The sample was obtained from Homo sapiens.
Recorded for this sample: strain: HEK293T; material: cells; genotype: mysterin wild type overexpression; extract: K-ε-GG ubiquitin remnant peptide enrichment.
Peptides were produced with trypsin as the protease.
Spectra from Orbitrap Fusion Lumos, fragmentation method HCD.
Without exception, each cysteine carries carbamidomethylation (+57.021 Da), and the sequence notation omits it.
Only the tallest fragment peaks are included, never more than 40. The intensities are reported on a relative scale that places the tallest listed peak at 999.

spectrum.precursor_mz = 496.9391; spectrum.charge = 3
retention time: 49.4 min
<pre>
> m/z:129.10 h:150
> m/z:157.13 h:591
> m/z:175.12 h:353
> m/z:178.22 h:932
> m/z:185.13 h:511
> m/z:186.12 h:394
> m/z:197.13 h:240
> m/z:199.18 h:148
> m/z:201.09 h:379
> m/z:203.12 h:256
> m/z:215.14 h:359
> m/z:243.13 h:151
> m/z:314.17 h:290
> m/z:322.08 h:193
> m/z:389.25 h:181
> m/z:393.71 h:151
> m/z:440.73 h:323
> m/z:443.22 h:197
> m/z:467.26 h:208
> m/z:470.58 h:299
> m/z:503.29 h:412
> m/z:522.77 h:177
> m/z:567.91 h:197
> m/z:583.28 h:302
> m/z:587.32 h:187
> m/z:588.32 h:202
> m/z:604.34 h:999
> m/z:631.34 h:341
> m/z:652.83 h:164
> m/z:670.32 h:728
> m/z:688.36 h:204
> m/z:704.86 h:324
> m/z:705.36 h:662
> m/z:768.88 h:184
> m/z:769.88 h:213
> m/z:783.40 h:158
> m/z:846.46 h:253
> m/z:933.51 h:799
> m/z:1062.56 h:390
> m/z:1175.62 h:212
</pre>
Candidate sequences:
  IAELESK(+114.04)TNTLR (99%)
Mods: a diglycine remnant of ubiquitin on K7; Elemental formula: C62H109N19O23; Precursor error: +0.7 ppm; Matched intensity: 59%; Backbone bonds with an ion: 10 of 11; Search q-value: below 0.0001; Protein: Centrosomal protein of 55 kDa (CEP55, Q53EZ4); Protein positions: 139-150; Species: Homo sapiens; Measured neutral mass: 1487.795 Da; Stretches of unproven order: T10-L11
Explained peaks:
604.34,y5
933.51,y7
157.13,a2
185.13,b2
503.29,y4
186.12,y3-H2O²⁺
1062.56,y8
201.09,int. AE
215.14,int. TL
175.12,y1
314.17,b3
846.46,y6
197.13,int. TL-H2O
1175.62,y9
467.26,y7²⁺
688.36,y11²⁺
588.32,y9²⁺
443.22,int. AELE
587.32,y5-NH3
389.25,y3
522.77,y8-H2O²⁺
652.83,y10²⁺
243.13,int. EL